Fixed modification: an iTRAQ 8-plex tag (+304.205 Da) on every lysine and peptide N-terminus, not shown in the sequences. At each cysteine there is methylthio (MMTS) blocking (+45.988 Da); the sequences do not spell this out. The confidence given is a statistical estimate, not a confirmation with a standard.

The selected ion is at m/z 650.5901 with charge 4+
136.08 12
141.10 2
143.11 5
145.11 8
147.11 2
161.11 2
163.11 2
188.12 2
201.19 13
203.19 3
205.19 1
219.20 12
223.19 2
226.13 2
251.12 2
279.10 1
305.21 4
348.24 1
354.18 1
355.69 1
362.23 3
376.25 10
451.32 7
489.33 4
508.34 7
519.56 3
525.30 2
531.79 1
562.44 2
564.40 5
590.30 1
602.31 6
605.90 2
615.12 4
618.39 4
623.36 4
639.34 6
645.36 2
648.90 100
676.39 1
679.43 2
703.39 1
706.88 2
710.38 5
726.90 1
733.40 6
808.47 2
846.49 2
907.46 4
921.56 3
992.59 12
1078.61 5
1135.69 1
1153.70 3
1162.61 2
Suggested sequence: GYNAPQQVHITQGDYDGK (confidence 0.99)
Modifications: only the fixed ones; Explained intensity: 15%; Bonds covered: 10 of 17; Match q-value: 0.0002; Order not fixed by the main ion series: P5-V8, H9-I10, T11-D14
Assigned peaks:
136.08 12 unknown
141.10 2 unknown
143.11 5 unknown
145.11 8 unknown
147.11 2 unknown
161.11 2 unknown
163.11 2 unknown
188.12 2 unknown
201.19 13 unknown
203.19 3 unknown
205.19 1 unknown
219.20 12 unknown
223.19 2 unknown
226.13 2 unknown
251.12 2 unknown
279.10 1 unknown
305.21 4 cleaved tag
348.24 1 unknown
354.18 1 unknown
355.69 1 unknown
362.23 3 b1
376.25 10 unknown
451.32 7 y1
489.33 4 unknown
508.34 7 y2
519.56 3 unknown
525.30 2 b2
531.79 1 unknown
562.44 2 unknown
564.40 5 unknown
590.30 1 unknown
602.31 6 unknown
605.90 2 unknown
615.12 4 unknown
618.39 4 unknown
623.36 4 y3
639.34 6 b3
645.36 2 unknown
648.90 100 unknown
676.39 1 unknown
679.43 2 unknown
703.39 1 unknown
706.88 2 b10^2
710.38 5 b4
726.90 1 unknown
733.40 6 unknown
808.47 2 unknown
846.49 2 unknown
907.46 4 b14^2
921.56 3 unknown
992.59 12 unknown
1078.61 5 unknown
1135.69 1 unknown
1153.70 3 unknown
1162.61 2 b8

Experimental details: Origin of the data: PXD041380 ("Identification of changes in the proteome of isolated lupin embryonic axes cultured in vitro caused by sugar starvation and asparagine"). Species listed for the study: Lupinus albus and Lupinus mutabilis. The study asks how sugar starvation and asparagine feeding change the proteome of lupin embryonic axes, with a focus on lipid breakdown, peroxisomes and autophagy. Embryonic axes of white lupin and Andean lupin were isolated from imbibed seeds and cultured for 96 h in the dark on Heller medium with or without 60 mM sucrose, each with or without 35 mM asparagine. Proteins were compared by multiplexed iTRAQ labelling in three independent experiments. Conditions of this sample: material: embryonic axes; time: 96 h in vitro culture; medium: Heller medium. Enzymatic digestion was performed using trypsin. Source instrument: Q Exactive.